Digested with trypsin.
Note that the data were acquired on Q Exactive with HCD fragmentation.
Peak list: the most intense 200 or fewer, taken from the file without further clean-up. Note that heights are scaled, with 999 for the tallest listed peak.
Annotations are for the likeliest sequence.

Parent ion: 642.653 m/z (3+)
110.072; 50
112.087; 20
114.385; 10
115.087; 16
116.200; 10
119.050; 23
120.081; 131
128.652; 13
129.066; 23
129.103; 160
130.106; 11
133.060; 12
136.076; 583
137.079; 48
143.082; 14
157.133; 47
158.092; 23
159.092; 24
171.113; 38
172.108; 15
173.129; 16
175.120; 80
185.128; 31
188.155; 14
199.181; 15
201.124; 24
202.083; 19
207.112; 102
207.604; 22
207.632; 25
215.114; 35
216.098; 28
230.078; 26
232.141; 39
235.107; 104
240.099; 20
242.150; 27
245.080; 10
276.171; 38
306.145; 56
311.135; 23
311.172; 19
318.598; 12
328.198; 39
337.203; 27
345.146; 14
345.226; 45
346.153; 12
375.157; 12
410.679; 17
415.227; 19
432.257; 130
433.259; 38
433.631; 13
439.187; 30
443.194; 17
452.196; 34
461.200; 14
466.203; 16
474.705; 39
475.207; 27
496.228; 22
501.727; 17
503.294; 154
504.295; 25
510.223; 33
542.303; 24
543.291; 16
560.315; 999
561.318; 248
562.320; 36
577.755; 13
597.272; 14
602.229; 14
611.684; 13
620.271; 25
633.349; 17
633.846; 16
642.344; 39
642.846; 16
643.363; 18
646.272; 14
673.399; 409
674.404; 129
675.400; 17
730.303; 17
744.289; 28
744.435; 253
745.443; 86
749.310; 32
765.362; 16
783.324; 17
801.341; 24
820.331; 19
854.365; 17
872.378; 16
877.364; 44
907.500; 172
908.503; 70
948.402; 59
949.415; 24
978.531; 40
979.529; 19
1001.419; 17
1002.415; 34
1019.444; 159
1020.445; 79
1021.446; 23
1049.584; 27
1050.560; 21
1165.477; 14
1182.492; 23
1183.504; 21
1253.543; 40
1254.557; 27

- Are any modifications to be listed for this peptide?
  No.

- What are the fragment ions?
  y1 (175.120); y2 (232.141); y3 (345.226); y4 (432.257); y5 (503.294); y6 (560.315); y7 (673.399); y7^2 (337.203); y8 (744.435); y9 (907.500); y10 (978.531); y11 (1049.584); b2 (276.171); b5 (620.271); b6 (749.310); b6^2 (375.157); b7 (877.364); b7^2 (439.187); b8 (948.402); b8^2 (474.705); b9 (1019.444); b9^2 (510.223); b10 (1182.492); b11 (1253.543); y1-NH3 (158.092); y2-NH3 (215.114); y3-NH3 (328.198); y4-NH3 (415.227); y6-H2O (542.303); y6-NH3 (543.291); b9-H2O (1001.419); b9-NH3 (1002.415); b10-NH3 (1165.477); int(AA-CO) (115.087); int(GA) (129.066); int(AA) (143.082); int(AL-CO) (157.133); int(LG) (171.113); int(SL-CO) (173.129); int(AL) (185.128); int(SL) (201.124); int(ND-CO) (202.083); int(AY-CO) (207.112); int(GAS) (216.098); int(ND) (230.078); int(AY) (235.107); int(ALG) (242.150); int(AAY) (306.145); imm(R-NH3) (112.087); imm(F) (120.081); imm(Y) (136.076); imm(Y) M+1 (137.079); y4 M+1 (433.259); b8^2 M+1 (475.207); y5 M+1 (504.295); y6 M+1 (561.318); y6 M+2 (562.320); y7 M+1 (674.404); y8 M+1 (745.443); y9 M+1 (908.503); y10 M+1 (979.529); b9 M+1 (1020.445); b9 M+2 (1021.446); b10 M+1 (1183.504); b11 M+1 (1254.557)

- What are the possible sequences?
  1. FKNDDEQAAYALGASLGR: 0.98

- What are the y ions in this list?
  y1, y2, y3, y4, y5, y6, y7, y8, y9, y10 and y11.

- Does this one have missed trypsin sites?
  Yes, 1; the enzyme did not cut after K2.

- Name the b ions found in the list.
  b2, b5, b6, b7, b8, b9, b10 and b11.

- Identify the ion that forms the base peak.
  What appears at m/z 560.315 is y6, namely the last 6 residues (GASLGR), charge 1+.